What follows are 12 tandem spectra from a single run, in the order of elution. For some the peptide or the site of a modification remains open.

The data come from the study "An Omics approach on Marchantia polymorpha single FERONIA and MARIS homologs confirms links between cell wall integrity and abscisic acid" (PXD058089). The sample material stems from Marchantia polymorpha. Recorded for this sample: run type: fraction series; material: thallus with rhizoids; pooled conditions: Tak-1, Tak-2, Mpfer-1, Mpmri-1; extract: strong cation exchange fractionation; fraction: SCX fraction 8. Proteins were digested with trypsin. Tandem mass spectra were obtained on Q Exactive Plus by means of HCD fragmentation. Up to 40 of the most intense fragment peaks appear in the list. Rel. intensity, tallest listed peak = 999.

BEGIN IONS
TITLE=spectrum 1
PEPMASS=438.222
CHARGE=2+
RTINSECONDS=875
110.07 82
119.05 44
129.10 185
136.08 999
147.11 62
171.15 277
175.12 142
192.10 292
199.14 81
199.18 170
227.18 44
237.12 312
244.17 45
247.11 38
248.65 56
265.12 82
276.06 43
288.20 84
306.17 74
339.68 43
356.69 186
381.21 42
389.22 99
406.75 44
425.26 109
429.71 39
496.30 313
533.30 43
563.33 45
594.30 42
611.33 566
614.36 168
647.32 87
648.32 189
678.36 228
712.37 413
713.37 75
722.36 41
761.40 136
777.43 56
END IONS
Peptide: YTDAHLR (confidence 0.99)
Monoisotopic mass: 874.4297 Da
Observed mass: 874.429 Da
Order taken from the database: none
Interpreted peaks: Imm-H at 110.07 | Imm-Y at 136.08 | y1 at 175.12 | a2 at 237.12 | b2-18 at 247.11 | y4^2+ at 248.65 | b2 at 265.12 | y2 at 288.20 | y5^2+ at 306.17 | y6^2+ at 356.69 | y3 at 425.26 | parent-17^2+ at 429.71 | y4 at 496.30 | y5-17 at 594.30 | y5 at 611.33 | y6 at 712.37

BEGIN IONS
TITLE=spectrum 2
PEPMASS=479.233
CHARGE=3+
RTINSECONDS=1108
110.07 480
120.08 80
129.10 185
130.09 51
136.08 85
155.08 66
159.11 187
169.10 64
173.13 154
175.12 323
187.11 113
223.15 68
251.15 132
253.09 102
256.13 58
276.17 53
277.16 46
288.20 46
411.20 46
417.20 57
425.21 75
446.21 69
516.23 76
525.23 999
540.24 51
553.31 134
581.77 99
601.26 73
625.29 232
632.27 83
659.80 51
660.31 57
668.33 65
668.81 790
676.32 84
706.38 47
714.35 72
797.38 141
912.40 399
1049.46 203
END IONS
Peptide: VSSIHDEDSYKR (confidence 0.99)
Monoisotopic mass: 1434.6739 Da
Observed mass: 1434.677 Da
Order taken from the database: S9-K11
Interpreted peaks: Imm-H at 110.07 | Imm-Y at 136.08 | a2 at 159.11 | b2-18 at 169.10 | y1 at 175.12 | b2 at 187.11 | internal IH-28 at 223.15 | internal IH at 251.15 | internal HD at 253.09 | b3-18 at 256.13 | y4^2+ at 277.16 | y10^3+ at 417.20 | internal SSIH at 425.21 | y11^3+ at 446.21 | y8-18^2+ at 516.23 | y8^2+ at 525.23 | y4 at 553.31 | y9^2+ at 581.77 | y10^2+ at 625.29 | y11-18^2+ at 659.80 | y11-18^2+ iso1 at 660.31 | y5 at 668.33 | y11^2+ at 668.81 | y6 at 797.38 | y7 at 912.40 | y8 at 1049.46

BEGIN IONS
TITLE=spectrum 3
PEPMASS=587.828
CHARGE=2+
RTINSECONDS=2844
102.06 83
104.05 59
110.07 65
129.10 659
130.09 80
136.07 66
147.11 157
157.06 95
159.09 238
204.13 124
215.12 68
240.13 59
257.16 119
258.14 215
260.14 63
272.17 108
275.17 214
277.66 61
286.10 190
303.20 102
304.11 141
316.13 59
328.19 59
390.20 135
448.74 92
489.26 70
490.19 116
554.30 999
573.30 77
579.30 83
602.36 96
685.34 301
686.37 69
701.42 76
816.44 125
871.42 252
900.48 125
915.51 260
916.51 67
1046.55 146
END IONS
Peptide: KMVDVLVDQK (confidence 0.99)
Monoisotopic mass: 1173.6427 Da
Species: Marchantia polymorpha
Observed mass: 1173.641 Da
Order taken from the database: none
Interpreted peaks: Imm-M at 104.05 | y1-18 at 129.10 | y1-17 at 130.09 | y1 at 147.11 | y2-18 at 257.16 | y2-17 at 258.14 | b2 at 260.14 | y2 at 275.17 | internal DVL at 328.19 | y3 at 390.20 | y4 at 489.26 | b5 at 573.30 | y5 at 602.36 | y6 at 701.42 | y7 at 816.44 | b8 at 900.48 | y8 at 915.51 | y9 at 1046.55

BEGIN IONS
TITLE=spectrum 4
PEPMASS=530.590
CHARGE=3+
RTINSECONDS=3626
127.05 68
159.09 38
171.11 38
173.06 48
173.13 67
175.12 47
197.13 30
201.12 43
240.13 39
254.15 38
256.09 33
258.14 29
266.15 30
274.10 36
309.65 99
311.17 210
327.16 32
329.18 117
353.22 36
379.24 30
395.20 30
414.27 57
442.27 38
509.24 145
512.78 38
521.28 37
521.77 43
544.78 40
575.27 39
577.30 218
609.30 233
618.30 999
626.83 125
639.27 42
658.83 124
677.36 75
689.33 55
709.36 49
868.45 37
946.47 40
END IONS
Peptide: GDTVERPPVWM(ox)MR (confidence 0.55); else GDTVERPPVWMM(ox)R (confidence 0.45)
Too few site-determining ions to place the modification firmly.
Species: Marchantia polymorpha
Observed mass: 1588.748 Da
Interpreted peaks (top candidate): Imm-W at 159.09 | b2 at 173.06 | y1 at 175.12 | b3-18 at 256.09 | b3 at 274.10 | y8-64^2+ at 512.78 | y8^2+ at 544.78 | y4-64 at 575.27 | y9-64^2+ at 577.30 | y9^2+ at 609.30 | y10-64^2+ at 626.83 | y4 at 639.27 | y10^2+ at 658.83 | y11-64^2+ at 677.36 | y11^2+ at 709.36 | y7-64 at 868.45

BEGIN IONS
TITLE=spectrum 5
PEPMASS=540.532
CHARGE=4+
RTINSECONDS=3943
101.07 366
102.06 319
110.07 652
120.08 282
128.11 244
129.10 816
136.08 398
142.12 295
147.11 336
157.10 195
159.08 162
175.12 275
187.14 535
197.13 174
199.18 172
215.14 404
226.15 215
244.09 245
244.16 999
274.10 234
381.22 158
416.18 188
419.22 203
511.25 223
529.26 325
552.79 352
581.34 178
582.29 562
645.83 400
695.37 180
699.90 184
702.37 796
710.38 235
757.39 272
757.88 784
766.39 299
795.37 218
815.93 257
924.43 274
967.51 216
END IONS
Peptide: LTGDAAVQLGEHGSIESLHPK (confidence 0.99)
Monoisotopic mass: 2158.1018 Da
Observed mass: 2158.099 Da
Order taken from the database: L1-T2, G3-A6, G10-E11, G13-I15, S17-L18
Interpreted peaks: Imm-Q at 101.07 | Imm-E at 102.06 | Imm-H at 110.07 | y1-18 at 129.10 | y1 at 147.11 | internal TG at 159.08 | a2 at 187.14 | b2-18 at 197.13 | b2 at 215.14 | y2-18 at 226.15 | internal GDA at 244.09 | y2 at 244.16 | internal TGD at 274.10 | y3 at 381.22 | b6-18 at 511.25 | b6 at 529.26 | y10^2+ at 552.79 | y5 at 581.34 | y12^2+ at 645.83 | y13^2+ at 702.37 | y6 at 710.38 | y14-18^2+ at 757.39 | y14-17^2+ at 757.88 | y14^2+ at 766.39 | y15^2+ at 815.93 | y9 at 967.51

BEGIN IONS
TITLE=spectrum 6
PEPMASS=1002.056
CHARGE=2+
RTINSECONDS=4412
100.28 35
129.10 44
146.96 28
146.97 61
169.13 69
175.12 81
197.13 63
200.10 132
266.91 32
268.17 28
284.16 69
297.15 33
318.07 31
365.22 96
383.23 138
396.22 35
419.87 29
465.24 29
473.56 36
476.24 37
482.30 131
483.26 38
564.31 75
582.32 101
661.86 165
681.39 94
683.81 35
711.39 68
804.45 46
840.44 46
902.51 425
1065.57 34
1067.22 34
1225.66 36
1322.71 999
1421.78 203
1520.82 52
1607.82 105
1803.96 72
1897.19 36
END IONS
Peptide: AQPVSVVPGQSLTHSVLQR (confidence 0.90)
Monoisotopic mass: 2002.0960 Da
Species: Marchantia polymorpha
Observed mass: 2002.097 Da
Order taken from the database: A1-Q2, G9-Q18
Interpreted peaks: internal PV-28 at 169.13 | y1 at 175.12 | internal PV at 197.13 | b2 at 200.10 | internal PVS at 284.16 | b3 at 297.15 | internal PVSV at 383.23 | b4 at 396.22 | b5-18 at 465.24 | internal PVSVV at 482.30 | b5 at 483.26 | b6-18 at 564.31 | b6 at 582.32 | y12^2+ at 661.86 | b7 at 681.39 | y13^2+ at 711.39 | y15^2+ at 804.45 | y17^2+ at 902.51 | y11 at 1225.66 | y12 at 1322.71 | y13 at 1421.78

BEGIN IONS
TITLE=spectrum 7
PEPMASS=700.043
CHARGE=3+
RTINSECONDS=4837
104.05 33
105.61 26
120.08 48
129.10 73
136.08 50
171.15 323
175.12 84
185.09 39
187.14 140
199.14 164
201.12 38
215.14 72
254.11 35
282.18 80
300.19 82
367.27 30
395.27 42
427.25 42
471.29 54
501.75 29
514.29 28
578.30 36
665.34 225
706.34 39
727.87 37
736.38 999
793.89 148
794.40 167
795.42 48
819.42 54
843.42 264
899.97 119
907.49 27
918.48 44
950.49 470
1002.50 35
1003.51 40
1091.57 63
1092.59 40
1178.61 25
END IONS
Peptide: VVTIVDPATQRPLEC(cam)MIR (confidence 0.90)
Monoisotopic mass: 2097.1075 Da
Observed mass: 2097.107 Da
Order taken from the database: P7-I17
Interpreted peaks: Imm-M at 104.05 | a2 at 171.15 | y1 at 175.12 | internal TI-28 at 187.14 | b2 at 199.14 | internal VT at 201.12 | internal TI at 215.14 | b3-18 at 282.18 | b3 at 300.19 | b4-18 at 395.27 | y12-17^2+ at 727.87 | y12^2+ at 736.38 | y13^2+ at 793.89 | y14^2+ at 843.42 | y15^2+ at 899.97 | y16^2+ at 950.49

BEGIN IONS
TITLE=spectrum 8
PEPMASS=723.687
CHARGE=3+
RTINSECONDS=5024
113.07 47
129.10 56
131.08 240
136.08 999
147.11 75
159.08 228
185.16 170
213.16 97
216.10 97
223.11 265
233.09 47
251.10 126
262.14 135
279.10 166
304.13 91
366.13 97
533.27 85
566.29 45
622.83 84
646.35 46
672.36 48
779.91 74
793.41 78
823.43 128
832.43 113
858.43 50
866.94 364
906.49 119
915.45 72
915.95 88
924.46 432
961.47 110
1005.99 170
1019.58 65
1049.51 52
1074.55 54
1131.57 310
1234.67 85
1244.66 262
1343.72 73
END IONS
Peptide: ASYDSSNTVLGLEWIRDDK (confidence 0.99)
Monoisotopic mass: 2168.0386 Da
Species: Marchantia polymorpha
Observed mass: 2168.039 Da
Order taken from the database: N7-T8, R16-D17
Interpreted peaks: y1-18 at 129.10 | a2 at 131.08 | Imm-Y at 136.08 | y1 at 147.11 | b2 at 159.08 | internal VL-28 at 185.16 | internal VL at 213.16 | internal NT at 216.10 | internal SY-28 at 223.11 | internal SY-18 at 233.09 | internal SY at 251.10 | y2 at 262.14 | internal YD at 279.10 | b3-18 at 304.13 | internal SYD at 366.13 | y4 at 533.27 | y9^2+ at 566.29 | y10^2+ at 622.83 | y5 at 646.35 | y11^2+ at 672.36 | y13^2+ at 779.91 | y14^2+ at 823.43 | y6 at 832.43 | y15-17^2+ at 858.43 | y15^2+ at 866.94 | y16-18^2+ at 915.45 | y16-17^2+ at 915.95 | y16^2+ at 924.46 | y7 at 961.47 | y17^2+ at 1005.99 | y18^2+ at 1049.51 | y8 at 1074.55 | y9 at 1131.57 | y10 at 1244.66 | y11 at 1343.72

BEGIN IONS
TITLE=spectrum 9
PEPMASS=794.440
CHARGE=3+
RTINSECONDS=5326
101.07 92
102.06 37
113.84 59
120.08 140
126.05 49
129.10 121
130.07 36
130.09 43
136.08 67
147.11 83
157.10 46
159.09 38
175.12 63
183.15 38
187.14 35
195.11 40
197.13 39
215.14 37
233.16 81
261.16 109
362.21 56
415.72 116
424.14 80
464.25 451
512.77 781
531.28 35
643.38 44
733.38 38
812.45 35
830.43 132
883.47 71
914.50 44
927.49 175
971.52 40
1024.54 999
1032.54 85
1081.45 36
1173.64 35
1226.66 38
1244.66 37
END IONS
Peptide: LFTPAITTSGLAAIPPPSSSSLPR (confidence 0.90)
Monoisotopic mass: 2380.3002 Da
Observed mass: 2380.298 Da
Order taken from the database: L1-F2, P4-I6, T7-A12, A13-I14, S18-P23
Interpreted peaks: Imm-F at 120.08 | y1 at 175.12 | internal IT-28 at 187.14 | internal PP at 195.11 | internal IT-18 at 197.13 | internal IT at 215.14 | a2 at 233.16 | b2 at 261.16 | b3 at 362.21 | y8^2+ at 415.72 | y9^2+ at 464.25 | y10^2+ at 512.77 | b6 at 643.38 | y7 at 733.38 | y8 at 830.43 | b9-18 at 914.50 | y9 at 927.49 | b10-18 at 971.52 | y10 at 1024.54 | b12 at 1173.64 | b13-18 at 1226.66

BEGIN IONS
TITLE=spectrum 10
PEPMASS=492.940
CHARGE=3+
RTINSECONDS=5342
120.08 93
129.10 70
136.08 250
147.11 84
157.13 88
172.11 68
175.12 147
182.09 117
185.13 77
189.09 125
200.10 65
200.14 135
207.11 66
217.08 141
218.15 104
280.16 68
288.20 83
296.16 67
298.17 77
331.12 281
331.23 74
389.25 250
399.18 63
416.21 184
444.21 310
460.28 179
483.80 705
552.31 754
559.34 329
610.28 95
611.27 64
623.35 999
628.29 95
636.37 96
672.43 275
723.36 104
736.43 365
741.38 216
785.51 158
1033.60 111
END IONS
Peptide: SENIPSLLAYTLR (confidence 0.99)
Monoisotopic mass: 1475.7984 Da
Species: Marchantia polymorpha
Observed mass: 1475.798 Da
Order taken from the database: S1-E2, P5-S6
Interpreted peaks: Imm-Y at 136.08 | internal LA-28 at 157.13 | y1 at 175.12 | internal LA at 185.13 | a2 at 189.09 | b2 at 217.08 | internal IPS-18 at 280.16 | y2 at 288.20 | internal IPS at 298.17 | b3 at 331.12 | y3 at 389.25 | a4 at 416.21 | b4 at 444.21 | y4 at 552.31 | b6-18 at 610.28 | b6-17 at 611.27 | y5 at 623.35 | b6 at 628.29 | b7-18 at 723.36 | y6 at 736.43 | b7 at 741.38 | y9 at 1033.60

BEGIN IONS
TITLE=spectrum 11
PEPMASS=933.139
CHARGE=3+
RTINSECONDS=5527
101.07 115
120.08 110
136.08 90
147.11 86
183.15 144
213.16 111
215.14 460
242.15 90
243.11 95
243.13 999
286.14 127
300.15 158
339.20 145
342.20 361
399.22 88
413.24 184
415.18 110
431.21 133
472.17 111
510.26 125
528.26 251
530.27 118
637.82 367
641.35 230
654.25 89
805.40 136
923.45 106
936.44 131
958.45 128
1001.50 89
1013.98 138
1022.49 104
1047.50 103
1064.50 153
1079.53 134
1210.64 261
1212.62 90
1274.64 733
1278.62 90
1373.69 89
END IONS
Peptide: IEVADLLQANQNDVPIQMFQVM(ox)HK (confidence 0.99)
Monoisotopic mass: 2796.3939 Da
Observed mass: 2796.395 Da
Order taken from the database: I1-E2, A9-D13, P15-I16, F19-Q20, M22-H23
Interpreted peaks: Imm-Q at 101.07 | Imm-F at 120.08 | y1 at 147.11 | a2 at 215.14 | internal LQ at 242.15 | internal NQ at 243.11 | b2 at 243.13 | internal VAD at 286.14 | internal EVA at 300.15 | internal PIQ at 339.20 | b3 at 342.20 | internal VADL at 399.22 | b4 at 413.24 | internal EVAD at 415.18 | y3 at 431.21 | internal NQND at 472.17 | b5-18 at 510.26 | b5 at 528.26 | y4 at 530.27 | y10^2+ at 637.82 | b6 at 641.35 | y6 at 805.40 | y7 at 936.44 | y16^2+ at 958.45 | y17-17^2+ at 1013.98 | y17^2+ at 1022.49 | y8 at 1064.50 | y10-64 at 1210.64 | y10 at 1274.64 | y11 at 1373.69

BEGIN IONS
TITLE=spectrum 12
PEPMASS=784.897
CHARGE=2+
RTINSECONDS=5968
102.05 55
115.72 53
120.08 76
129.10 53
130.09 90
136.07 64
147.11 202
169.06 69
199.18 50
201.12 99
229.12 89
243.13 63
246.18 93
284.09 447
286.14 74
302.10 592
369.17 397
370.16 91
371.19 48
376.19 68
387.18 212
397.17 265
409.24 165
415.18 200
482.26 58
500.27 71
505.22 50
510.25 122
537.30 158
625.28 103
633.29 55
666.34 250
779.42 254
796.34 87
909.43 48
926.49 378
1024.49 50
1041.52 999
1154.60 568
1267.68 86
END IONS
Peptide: EGDLLDFLEQYVK (confidence 0.99)
Monoisotopic mass: 1567.7770 Da
Species: Marchantia polymorpha
Observed mass: 1567.779 Da
Order taken from the database: E1-D3
Interpreted peaks: a1 at 102.05 | Imm-F at 120.08 | y1-18 at 129.10 | y1-17 at 130.09 | Imm-Y at 136.07 | y1 at 147.11 | b2-18 at 169.06 | internal DL-28 at 201.12 | internal DL at 229.12 | internal LE at 243.13 | y2 at 246.18 | b3-18 at 284.09 | internal GDL at 286.14 | b3 at 302.10 | internal LEQ at 371.19 | internal LDF at 376.19 | a4 at 387.18 | b4-18 at 397.17 | y3 at 409.24 | b4 at 415.18 | internal DFLE at 505.22 | b5-18 at 510.25 | y4 at 537.30 | b6-18 at 625.28 | y5 at 666.34 | y6 at 779.42 | y7 at 926.49 | y8-17 at 1024.49 | y8 at 1041.52 | y9 at 1154.60 | y10 at 1267.68